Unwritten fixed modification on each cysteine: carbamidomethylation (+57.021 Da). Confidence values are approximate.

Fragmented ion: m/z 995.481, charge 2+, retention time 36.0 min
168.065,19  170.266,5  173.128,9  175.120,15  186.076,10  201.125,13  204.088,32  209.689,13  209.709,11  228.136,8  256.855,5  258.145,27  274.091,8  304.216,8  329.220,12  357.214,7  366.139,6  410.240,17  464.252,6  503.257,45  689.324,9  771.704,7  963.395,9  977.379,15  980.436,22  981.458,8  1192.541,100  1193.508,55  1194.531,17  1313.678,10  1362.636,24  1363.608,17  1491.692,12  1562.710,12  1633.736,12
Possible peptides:
1) SLGVAAEGLPDQYADGEAAR [99%]
Mods: none; Calculated mass: 1988.9439 Da; Intensity explained: 57%; Cleavages seen: 11 of 19; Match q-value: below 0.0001; Source protein: Glycine N-methyltransferase (GNMT, Q14749); Residues: 10-29; Species: Homo sapiens; Measured neutral mass: 1988.947 Da; Residues whose order the peaks leave open: S1-L2, G8-L9, P10-D11, Q12-Y13, A14-D15, G16-A19
What each peak is: 1192.541 (y11), 503.257 (y5), 258.145 (b3), 1362.636 (y13), 980.436 (y9), 410.240 (b5-H2O), 175.120 (y1), 201.125 (b2), 329.220 (a4), 1633.736 (y16), 1562.710 (y15), 1491.692 (y14), 173.128 (a2), 689.324 (y7), 228.136 (int. GVA), 357.214 (b4)

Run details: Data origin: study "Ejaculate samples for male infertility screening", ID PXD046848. organism=Homo sapiens. Recorded for this sample: material: spermatozoa; clinical group: healthy normozoospermic fertile. Proteolysis: trypsin. Spectra were acquired on Q Exactive HF.